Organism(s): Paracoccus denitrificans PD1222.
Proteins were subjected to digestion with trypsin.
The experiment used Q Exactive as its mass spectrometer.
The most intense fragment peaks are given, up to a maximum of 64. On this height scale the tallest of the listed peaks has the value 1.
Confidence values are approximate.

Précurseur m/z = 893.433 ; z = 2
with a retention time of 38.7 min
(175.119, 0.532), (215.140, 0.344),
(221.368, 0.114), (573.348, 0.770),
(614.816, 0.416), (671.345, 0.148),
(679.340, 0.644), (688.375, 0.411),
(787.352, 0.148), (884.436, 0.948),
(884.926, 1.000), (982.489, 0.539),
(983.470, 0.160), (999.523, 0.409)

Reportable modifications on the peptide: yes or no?
Nope.

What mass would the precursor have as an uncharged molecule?
1784.851 Da, i.e. (m/z − 1.00728) × 2.

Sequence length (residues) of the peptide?
Peptide length = 15 residues.

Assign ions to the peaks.
175.119: y1 +R | 573.348: y4 +LRE | 688.375: y5 +D | 999.523: y8 +PVD | 614.816: y10++ +TQ | 679.340: y11++ +E | 787.352: b7 | 983.470: b9 +PV | 671.345: y5-NH3 | 982.489: y8-NH3 | 215.140: a2 | 884.436: parent-H2O++ | 884.926: parent-NH3++

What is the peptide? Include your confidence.
EIADETQPVDDLRER
Reliability: 99%

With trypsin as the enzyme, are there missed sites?
Count: 1. Location: after R13.

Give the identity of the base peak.
m/z 884.926, ion parent-NH3++, the whole peptide after loss of ammonia.

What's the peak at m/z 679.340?
Assignment for m/z 679.340: y11++, i.e. the last 11 residues (ETQPVDDLRER), charge 2+.

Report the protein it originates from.
DNA-directed RNA polymerase subunit omega (rpoZ, A1B1V8), residues 52 to 66.